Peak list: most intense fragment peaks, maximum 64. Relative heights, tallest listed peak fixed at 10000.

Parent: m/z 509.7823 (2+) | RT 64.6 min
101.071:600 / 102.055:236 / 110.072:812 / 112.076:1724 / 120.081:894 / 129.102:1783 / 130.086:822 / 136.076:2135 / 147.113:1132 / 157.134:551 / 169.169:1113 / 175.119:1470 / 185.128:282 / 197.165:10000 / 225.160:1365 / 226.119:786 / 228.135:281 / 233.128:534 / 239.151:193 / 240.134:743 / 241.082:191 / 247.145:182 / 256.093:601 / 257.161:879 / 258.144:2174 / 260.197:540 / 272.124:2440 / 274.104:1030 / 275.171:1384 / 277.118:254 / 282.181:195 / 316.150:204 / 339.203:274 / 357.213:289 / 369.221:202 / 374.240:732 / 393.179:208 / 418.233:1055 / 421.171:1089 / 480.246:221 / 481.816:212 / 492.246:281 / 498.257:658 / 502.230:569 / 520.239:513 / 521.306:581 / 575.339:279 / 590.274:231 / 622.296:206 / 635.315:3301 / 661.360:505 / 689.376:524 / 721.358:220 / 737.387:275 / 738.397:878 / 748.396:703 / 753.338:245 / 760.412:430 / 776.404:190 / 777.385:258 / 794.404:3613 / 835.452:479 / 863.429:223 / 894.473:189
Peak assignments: y1 at 147.113, y2 at 275.171, y3 at 374.240, y4 at 521.306, y6 at 737.387, y7 at 794.404, b2 at 225.160, b3 at 282.181, b5 at 498.257, y1-H2O at 129.102, y1-NH3 at 130.086, y2-H2O at 257.161, y2-NH3 at 258.144, y3-NH3 at 357.213, y7-NH3 at 777.385, b5-H2O at 480.246, a2 at 197.165, int VQ at 228.135, int FV at 247.145, int GSE-H2O at 256.093, int GSE at 274.104, int EF at 277.118, int GSEF at 421.171, immonium Q at 101.071, immonium E at 102.055, immonium F at 120.081
Candidate sequences:
  (+26)-VVGSEFVQK	0.80
Precursor neutral mass: 1017.550 Da

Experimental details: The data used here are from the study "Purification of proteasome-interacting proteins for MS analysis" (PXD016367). The sample was obtained from Homo sapiens. The study screens for proteins that interact with the proteasome in human HCT116 cells. Cells with an endogenous PSMD6-EGFP-3xFLAG knock-in and untagged wild-type cells were formaldehyde cross-linked, and proteasome complexes were affinity-purified with anti-FLAG beads for LC-MS/MS, with wild type as the background control. The sample: strain: HCT116; material: cells; genotype: PSMD6-EGFP-3xFLAG knock-in (homozygous); treatment: formaldehyde cross-linking 0.2%; extract: anti-FLAG pull-down, FLAG peptide elution. Digestion of the proteins employed trypsin. Data were collected with HCD fragmentation on Q Exactive.